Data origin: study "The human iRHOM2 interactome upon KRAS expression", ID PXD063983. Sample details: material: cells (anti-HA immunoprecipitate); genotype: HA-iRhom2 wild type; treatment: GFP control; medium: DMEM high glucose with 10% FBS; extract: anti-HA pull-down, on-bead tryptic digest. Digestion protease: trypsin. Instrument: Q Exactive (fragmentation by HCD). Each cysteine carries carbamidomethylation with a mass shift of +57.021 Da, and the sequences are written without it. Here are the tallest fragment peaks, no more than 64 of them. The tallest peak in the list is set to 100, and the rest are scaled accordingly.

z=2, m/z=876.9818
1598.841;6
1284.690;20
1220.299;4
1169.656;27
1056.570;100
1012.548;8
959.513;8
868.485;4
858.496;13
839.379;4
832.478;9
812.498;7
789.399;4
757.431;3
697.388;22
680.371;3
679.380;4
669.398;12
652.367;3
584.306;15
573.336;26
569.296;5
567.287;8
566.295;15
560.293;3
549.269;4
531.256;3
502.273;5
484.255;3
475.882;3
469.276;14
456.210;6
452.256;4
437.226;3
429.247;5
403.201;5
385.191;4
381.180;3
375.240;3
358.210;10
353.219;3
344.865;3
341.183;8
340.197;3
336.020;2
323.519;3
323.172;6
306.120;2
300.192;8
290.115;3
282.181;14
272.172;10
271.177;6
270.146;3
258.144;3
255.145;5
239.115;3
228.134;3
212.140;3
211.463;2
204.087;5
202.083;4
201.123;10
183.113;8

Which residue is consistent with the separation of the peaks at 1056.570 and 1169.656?
A residue mass of 113.084, that of leucine or isoleucine (L/I), matches the observed gap of 113.086.

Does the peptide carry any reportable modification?
Yes: an acetaldehyde adduct on the N-terminus.

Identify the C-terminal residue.
R (arginine).

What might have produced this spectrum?
(+26)-KGEKDIPGLTDTTVPR (85%)

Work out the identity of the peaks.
{"183.11": "internal TV-18", "201.12": "internal TV", "212.14": "b2", "255.15": "y2-17", "258.14": "internal EK", "272.17": "y2", "323.17": "b3-18", "341.18": "b3", "452.26": "b4-17", "469.28": "b4", "566.30": "b5-18", "573.34": "y5", "584.31": "b5", "669.40": "a6", "679.38": "b6-18", "697.39": "b6", "959.51": "y9", "1056.57": "y10", "1169.66": "y11", "1284.69": "y12", "1598.84": "y15"}

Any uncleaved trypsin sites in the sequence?
2 left uncut: after K1 and K4.

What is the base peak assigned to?
At m/z 1056.570: y10, corresponding to the last 10 residues (PGLTDTTVPR), charge 1+.